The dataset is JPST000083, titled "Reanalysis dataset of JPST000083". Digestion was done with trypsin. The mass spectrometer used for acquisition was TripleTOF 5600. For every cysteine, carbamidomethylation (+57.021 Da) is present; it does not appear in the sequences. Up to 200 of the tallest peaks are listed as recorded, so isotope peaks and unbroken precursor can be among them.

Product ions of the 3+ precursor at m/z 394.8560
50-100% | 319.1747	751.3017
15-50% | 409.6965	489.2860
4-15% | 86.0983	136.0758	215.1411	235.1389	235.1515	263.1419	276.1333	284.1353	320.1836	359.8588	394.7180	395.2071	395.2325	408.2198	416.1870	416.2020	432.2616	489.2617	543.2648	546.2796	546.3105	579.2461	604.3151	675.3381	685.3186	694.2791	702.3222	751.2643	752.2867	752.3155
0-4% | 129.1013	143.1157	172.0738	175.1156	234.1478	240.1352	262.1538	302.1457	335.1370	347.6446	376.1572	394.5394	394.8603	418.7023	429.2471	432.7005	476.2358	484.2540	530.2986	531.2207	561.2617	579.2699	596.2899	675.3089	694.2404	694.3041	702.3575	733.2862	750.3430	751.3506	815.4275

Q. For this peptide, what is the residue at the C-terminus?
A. Arginine [R].

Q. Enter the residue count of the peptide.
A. 11 amino acid residues.

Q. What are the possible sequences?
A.
- GRSDYDGIGSR (firm)

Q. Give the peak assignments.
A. 86.10 is L/I immonium; 136.08 is Y immonium; 175.12 is y1; 262.15 is y2; 284.14 is b3-NH3; 302.15 is y3-NH3; 319.17 is y3; 347.64 is b6++; 376.16 is b7++; 394.86 is precursor+++; 416.19 is b4; 432.26 is y4; 432.70 is b8++; 489.29 is y5; 579.25 is b5; 604.32 is y6; 694.28 is b6; 733.29 is b7-H2O; 750.34 is y7-NH3; 751.30 is b7

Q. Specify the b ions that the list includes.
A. b4, b5, b6, b7 and b8.

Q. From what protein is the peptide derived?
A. ATP-dependent RNA helicase DDX3X (DDX3X, O00571), residues 100 to 110.